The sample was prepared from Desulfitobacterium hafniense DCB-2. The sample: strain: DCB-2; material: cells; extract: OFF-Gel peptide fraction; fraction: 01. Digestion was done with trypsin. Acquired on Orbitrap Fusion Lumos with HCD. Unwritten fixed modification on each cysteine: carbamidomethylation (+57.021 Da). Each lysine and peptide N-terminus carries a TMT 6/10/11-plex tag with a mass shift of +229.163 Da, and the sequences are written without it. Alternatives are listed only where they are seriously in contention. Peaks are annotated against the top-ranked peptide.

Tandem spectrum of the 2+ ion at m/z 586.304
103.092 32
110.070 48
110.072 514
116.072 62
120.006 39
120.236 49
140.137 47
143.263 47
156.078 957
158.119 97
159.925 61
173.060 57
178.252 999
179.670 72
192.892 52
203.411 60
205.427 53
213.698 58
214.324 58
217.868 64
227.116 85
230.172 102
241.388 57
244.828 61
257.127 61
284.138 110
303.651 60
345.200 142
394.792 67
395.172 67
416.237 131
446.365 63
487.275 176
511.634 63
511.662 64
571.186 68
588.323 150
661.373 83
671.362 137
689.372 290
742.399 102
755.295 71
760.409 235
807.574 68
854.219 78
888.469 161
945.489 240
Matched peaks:
156.078,y1 +H
227.116,y2 +A
284.138,y3 +G
345.200,b1 +D
416.237,b2 +A
487.275,b3 +A
588.323,b4 +T
689.372,b5 +T
760.409,b6 +A
888.469,b7 +Q
945.489,b8 +G
395.172,y4-NH3
671.362,b5-H2O
742.399,b6-H2O
661.373,a5
257.127,internal-AQG
110.072,imm H
230.172,whole tag
Call: DAATTAQGAH
Estimated confidence: near certain
Mods: only the fixed ones
Theoretical neutral mass: 1170.5832 Da
Matched intensity: 58%
Backbone bonds with an ion: 9 of 9
Protein: Phage-like element pbsx protein XkdK (Dhaf_4803, B8FZ46)
Position in protein: 32-41
Species: Desulfitobacterium hafniense
Termini: one end was not made by the enzyme
Residues whose order the peaks leave open: none